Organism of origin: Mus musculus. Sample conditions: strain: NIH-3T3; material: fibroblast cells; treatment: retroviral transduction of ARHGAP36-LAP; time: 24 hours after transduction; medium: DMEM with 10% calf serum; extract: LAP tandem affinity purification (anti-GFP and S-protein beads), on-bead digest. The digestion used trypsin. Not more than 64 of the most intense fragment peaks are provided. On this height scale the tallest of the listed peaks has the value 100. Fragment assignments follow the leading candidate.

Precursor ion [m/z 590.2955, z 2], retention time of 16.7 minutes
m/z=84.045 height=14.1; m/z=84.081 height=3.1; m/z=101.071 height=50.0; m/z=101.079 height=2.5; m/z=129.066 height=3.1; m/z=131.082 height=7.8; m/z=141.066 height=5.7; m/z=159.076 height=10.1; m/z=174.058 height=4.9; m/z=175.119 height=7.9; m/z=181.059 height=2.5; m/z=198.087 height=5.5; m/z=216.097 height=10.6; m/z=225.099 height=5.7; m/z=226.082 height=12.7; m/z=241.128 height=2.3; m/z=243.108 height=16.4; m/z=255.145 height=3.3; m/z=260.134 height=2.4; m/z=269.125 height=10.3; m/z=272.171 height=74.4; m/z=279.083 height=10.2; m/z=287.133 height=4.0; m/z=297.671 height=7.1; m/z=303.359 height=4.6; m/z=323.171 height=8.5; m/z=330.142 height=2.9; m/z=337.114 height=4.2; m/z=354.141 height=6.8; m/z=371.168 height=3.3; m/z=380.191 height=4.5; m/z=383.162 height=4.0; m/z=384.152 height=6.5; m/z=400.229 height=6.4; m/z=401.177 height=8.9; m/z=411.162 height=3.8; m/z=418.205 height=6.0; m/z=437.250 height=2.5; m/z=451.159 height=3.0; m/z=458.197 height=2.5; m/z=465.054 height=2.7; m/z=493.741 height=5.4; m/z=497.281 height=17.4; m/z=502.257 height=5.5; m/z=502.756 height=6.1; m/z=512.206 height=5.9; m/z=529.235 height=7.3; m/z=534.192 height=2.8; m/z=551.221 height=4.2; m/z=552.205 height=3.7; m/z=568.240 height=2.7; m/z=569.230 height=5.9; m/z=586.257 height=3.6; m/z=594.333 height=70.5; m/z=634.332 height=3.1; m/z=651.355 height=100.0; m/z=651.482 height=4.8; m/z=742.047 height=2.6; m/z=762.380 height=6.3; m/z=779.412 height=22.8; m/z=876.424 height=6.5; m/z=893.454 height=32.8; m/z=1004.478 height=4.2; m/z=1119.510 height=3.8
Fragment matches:
84.05 → Imm-Q-NH3
101.07 → Imm-Q
131.08 → a2
141.07 → b2-H2O
159.08 → b2
175.12 → y1
198.09 → internal-SQ-H2O
216.10 → internal-SQ
243.11 → internal-QN
255.15 → y2-NH3
269.13 → b3-H2O
272.17 → y2
287.13 → b3
297.67 → y5(2+)
323.17 → internal-PPQ
330.14 → internal-SQN
371.17 → internal-QNQ
380.19 → internal-QGPP
383.16 → b4-H2O
384.15 → b4-NH3
400.23 → y3
401.18 → b4
458.20 → internal-SQNQ
497.28 → y4
512.21 → b5-NH3
529.24 → b5
568.24 → b6-H2O
569.23 → b6-NH3
586.26 → b6
594.33 → y5
634.33 → y6-NH3
651.36 → y6
762.38 → y7-NH3
779.41 → y7
876.42 → y8-NH3
893.45 → y8
1004.48 → y9-NH3
Possible peptides:
  ASQNQGPPQPR	very strong
Elemental formula: C48H78N18O17
Calculated mass: 1178.5792 Da
Matched intensity: 82%
Bonds covered: 9 of 10
Taxon: Mus musculus
Observed mass: 1178.576 Da